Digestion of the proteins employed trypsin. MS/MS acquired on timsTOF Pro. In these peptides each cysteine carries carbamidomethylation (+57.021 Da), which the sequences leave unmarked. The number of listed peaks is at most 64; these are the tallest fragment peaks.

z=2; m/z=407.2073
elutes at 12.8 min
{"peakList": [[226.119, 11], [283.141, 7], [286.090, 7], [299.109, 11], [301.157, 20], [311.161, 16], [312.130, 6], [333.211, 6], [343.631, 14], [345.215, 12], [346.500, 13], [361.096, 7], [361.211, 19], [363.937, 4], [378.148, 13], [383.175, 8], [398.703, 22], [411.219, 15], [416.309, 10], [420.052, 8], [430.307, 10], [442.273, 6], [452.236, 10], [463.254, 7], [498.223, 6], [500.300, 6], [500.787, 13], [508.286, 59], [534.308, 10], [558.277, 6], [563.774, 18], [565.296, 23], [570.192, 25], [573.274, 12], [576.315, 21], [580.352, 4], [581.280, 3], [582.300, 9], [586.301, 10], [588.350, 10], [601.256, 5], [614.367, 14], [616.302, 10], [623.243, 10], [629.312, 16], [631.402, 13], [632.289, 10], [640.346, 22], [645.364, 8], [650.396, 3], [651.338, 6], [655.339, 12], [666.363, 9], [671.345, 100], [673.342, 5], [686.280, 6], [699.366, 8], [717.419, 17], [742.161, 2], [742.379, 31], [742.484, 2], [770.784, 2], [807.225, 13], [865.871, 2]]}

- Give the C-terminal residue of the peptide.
  Lysine, i.e. K.

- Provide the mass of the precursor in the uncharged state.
  812.400 Da, calculated as (m/z − 1.00728) × 2.

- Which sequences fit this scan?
  AAYFVDK
Posterior probability: 85%

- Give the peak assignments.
  y3	361.211
p-NH3^2	398.703
y4	508.286
y5	671.345
y6	742.379

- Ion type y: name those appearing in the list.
  y3, y4, y5 and y6.

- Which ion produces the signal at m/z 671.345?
  The ion y5 gives the peak at m/z 671.345; it corresponds to the last 5 residues (YFVDK), charge 1+.